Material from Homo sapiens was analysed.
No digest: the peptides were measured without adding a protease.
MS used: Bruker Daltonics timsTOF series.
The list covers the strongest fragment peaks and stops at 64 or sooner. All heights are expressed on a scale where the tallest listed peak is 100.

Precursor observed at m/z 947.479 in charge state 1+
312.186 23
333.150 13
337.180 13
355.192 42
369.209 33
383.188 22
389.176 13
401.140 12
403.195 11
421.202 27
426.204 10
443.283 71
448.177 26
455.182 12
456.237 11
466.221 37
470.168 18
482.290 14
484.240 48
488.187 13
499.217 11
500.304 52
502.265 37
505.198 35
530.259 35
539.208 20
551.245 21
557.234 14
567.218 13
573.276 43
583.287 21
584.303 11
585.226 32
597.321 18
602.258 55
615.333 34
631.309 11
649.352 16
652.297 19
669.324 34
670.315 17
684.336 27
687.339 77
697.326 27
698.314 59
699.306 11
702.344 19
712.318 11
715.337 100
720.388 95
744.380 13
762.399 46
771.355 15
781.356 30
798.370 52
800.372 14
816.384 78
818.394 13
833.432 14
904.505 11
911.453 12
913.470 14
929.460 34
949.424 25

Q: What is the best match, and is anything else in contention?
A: NAFDGPITI (confidence 0.99)

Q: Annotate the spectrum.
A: int PIT (312.186), b3 (333.150), int GPIT (369.209), int DGPI (383.188), y4 (443.283), b4 (448.177), y5-H2O (482.290), y5 (500.304), b5 (505.198), b6-NH3 (585.226), y6-H2O (597.321), b6 (602.258), y6 (615.333), a7 (687.339), b7-H2O (697.326), b7-NH3 (698.314), b7-NH3 M+1 (699.306), b7 (715.337), y7-H2O (744.380), y7 (762.399), b8-H2O (798.370), b8 (816.384), y8 (833.432), parent-H2O (929.460)

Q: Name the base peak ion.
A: m/z 715.337 is identified as b7, representing the first 7 residues (NAFDGPI), charge 1+.

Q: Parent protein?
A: CD44 antigen (CD44, P16070), residues 137 to 145.